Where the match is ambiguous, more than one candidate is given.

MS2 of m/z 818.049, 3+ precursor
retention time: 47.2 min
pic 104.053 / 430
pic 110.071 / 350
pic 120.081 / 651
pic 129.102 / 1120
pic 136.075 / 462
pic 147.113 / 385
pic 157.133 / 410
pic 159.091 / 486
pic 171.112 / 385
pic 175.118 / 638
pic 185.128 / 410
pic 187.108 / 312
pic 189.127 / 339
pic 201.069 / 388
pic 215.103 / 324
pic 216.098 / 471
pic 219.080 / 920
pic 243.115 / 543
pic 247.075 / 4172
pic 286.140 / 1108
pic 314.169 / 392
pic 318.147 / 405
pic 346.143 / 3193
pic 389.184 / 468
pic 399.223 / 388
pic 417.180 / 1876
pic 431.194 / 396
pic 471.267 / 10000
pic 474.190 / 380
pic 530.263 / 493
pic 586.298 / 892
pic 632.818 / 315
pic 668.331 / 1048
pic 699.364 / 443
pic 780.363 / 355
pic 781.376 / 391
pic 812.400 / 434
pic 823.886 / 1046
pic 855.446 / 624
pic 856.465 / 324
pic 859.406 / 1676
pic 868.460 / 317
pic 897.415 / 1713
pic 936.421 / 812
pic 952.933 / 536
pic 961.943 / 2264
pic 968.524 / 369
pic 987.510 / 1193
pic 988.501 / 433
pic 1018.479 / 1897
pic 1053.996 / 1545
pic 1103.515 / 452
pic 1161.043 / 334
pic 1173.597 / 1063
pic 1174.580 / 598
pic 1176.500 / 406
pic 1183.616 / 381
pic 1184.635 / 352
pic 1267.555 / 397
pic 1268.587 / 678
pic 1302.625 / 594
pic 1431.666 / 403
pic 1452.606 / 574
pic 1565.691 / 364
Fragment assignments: 175.118: y1+ +R | 471.267: y4+ +PAQ | 586.298: y5+ +D | 859.406: y7+ +C[Carbamidomethyl]L | 987.510: y8+ +K | 1302.625: y10+ +EW | 1431.666: y11+ +E | 780.363: y12++ +Q | 823.886: y13++ +S | 897.415: y14++ +F | 961.943: y15++ +E | 1018.479: y16++ +I | 1053.996: y17++ +A | 1161.043: y19++ +DV | 247.075: b2+ +MD | 346.143: b3+ +V | 417.180: b4+ +A | 530.263: b5+ +I | 952.933: y15-H2O++ | 219.080: a2+ | 318.147: a3+ | 389.184: a4+ | 157.133: internal-AI-CO | 171.112: internal-VA | 185.128: internal-AI | 187.108: internal-DV-CO | 215.103: internal-DV | 216.098: internal-SQ | 286.140: internal-DVA | 314.169: internal-AIE | 399.223: internal-DVAI | 104.053: imm M | 120.081: imm F | 159.091: imm W
Plausible peptides:
- MDVAIEFSQEEWKC[Carbamidomethyl]LDPAQR | secure, 99%
Molecular formula: C106H162N28O35S2
Share of listed intensity explained: 74%
Backbone bonds with an ion: 15 of 19

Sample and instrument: Sample conditions: run type: standard. Fragmentation technique: HCD. No biological sample was used; the peptides were synthesised.